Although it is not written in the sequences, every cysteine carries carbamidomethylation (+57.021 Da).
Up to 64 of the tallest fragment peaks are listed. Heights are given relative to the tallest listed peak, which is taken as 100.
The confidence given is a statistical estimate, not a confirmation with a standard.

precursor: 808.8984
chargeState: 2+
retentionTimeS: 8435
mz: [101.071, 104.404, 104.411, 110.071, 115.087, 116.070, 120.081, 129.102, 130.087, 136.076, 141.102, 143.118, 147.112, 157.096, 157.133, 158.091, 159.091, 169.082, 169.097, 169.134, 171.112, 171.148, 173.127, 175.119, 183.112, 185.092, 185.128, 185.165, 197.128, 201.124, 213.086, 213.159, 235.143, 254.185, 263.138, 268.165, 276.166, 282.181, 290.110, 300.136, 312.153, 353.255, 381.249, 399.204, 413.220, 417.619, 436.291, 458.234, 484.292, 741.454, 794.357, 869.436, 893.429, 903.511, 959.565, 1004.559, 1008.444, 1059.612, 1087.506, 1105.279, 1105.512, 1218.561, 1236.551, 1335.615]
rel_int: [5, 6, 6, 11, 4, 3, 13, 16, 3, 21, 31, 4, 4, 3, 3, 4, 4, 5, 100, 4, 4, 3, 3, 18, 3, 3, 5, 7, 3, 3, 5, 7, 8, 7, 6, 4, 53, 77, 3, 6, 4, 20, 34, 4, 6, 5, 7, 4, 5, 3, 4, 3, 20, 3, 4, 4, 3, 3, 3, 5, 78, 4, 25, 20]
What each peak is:
101.071	immonium Q
141.102	a2
157.133	internal AI-CO
158.091	y1-NH3
169.097	b2
175.119	y1
185.092	internal PD-CO
185.128	internal AI
185.165	internal IV-CO
213.086	internal PD
213.159	internal IV
254.185	a3
276.166	y2
282.181	b3
312.153	internal PDV
353.255	a4
381.249	b4
794.357	y7
893.429	y8
1087.506	y10-H2O
1105.512	y10
1236.551	y11
1335.615	y12
Call: PAIVMPDVQSSTDTR
Posterior probability: 99%
PTMs: none; Mass error: -3.3 ppm; Backbone bonds with an ion: 8 of 14; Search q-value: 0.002; Protein match: GTP cyclohydrolase FolE2 (folE2, Q7WL36); Protein positions: 7-21; Species: Bordetella bronchiseptica; Precursor neutral mass: 1615.782 Da

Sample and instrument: Sampled organism(s): Bordetella bronchiseptica. The study examines how Bordetella species cope with copper excess. Bacteria grown in Stainer-Scholte medium with or without 2 mM CuSO4 were analysed by shotgun proteomics of soluble and insoluble fractions to find copper-induced proteins. Experimental condition: material: cells; medium: Stainer-Scholte medium. Peptides were produced with trypsin as the protease. The peptides were measured on Q Exactive.